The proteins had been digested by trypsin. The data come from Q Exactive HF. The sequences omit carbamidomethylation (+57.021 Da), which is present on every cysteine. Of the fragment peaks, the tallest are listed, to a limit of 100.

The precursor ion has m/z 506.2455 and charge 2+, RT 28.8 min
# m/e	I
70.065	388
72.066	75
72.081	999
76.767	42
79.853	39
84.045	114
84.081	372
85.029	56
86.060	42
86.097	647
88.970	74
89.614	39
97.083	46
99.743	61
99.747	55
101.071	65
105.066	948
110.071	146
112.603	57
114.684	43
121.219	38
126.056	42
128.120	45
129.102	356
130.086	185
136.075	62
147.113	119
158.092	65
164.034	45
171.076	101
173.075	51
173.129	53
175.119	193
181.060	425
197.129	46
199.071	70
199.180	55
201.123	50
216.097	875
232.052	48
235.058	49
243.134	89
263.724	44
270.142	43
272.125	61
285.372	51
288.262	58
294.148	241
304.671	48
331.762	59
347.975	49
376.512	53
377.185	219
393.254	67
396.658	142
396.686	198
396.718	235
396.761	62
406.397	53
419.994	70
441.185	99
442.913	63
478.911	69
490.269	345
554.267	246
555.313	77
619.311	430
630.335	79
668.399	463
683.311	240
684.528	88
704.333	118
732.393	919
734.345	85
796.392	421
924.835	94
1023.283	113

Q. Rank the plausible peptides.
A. SQLELM(ox)M(ox)K (high, 99%)

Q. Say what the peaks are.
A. 732.393 y6-64, 216.097 b2, 86.097 Imm-L/I, 619.311 y5-64, 796.392 y6, 84.081 Imm-K-17, 129.102 y1-18, 490.269 y4-64, 554.267 y4, 294.148 y2, 683.311 y5, 377.185 y3-64, 130.086 y1-17, 147.113 y1, 84.045 Imm-E-18, 441.185 y3, 199.071 b2-17, 101.071 Imm-Q

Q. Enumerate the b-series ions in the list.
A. b2.

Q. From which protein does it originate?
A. Tyrosinase_Cu-bd domain-containing protein (A0A5K4F665), residues 1445 to 1452; number of other genes with the same peptide: 1.